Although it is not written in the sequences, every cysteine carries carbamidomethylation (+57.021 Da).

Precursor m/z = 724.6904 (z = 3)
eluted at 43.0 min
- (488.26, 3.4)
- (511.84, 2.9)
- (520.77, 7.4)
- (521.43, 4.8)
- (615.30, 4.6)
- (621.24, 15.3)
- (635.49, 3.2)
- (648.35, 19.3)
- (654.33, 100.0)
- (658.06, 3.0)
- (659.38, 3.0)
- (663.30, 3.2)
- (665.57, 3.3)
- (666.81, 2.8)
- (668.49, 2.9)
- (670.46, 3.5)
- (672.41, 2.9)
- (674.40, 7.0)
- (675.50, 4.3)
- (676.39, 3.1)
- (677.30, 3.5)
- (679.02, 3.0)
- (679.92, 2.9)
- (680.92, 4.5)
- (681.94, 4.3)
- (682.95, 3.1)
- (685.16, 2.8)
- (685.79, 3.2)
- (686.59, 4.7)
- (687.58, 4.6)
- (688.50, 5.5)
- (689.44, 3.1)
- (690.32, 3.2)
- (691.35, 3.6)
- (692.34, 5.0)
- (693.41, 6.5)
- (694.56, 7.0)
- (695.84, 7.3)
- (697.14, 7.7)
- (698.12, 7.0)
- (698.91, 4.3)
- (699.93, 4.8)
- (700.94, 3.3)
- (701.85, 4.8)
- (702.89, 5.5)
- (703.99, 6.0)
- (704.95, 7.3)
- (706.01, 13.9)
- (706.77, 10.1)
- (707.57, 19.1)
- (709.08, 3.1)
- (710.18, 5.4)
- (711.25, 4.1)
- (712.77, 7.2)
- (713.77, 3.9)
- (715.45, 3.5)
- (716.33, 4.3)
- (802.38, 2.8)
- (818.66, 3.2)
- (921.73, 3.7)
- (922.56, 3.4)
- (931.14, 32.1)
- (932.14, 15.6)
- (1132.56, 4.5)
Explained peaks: y4 488.26 | y16^3 621.24 | y17-H2O^3 or y17-NH3^3 648.35 | y17^3 654.33 | y6 674.40 | y7 802.38 | y16^2 931.14 | b10 1132.56
Likeliest peptide: PDVPQMHVIDHTKGEPSER, probability 0.55
Precursor neutral mass: 2171.049 Da

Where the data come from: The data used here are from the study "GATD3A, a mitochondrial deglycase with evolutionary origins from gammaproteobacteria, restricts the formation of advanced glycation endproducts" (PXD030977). The sample was obtained from Mus musculus. Experimental condition: strain: C57BL/6J; material: heart left ventricle mitochondria; genotype: Gatd3a FLAG knock-in (homozygous); extract: anti-FLAG co-immunoprecipitation of GATD3A. Protein cleavage by trypsin. Run on Orbitrap Fusion Lumos, fragmented with CID. Expect fragment mass errors of up to 0.5 m/z.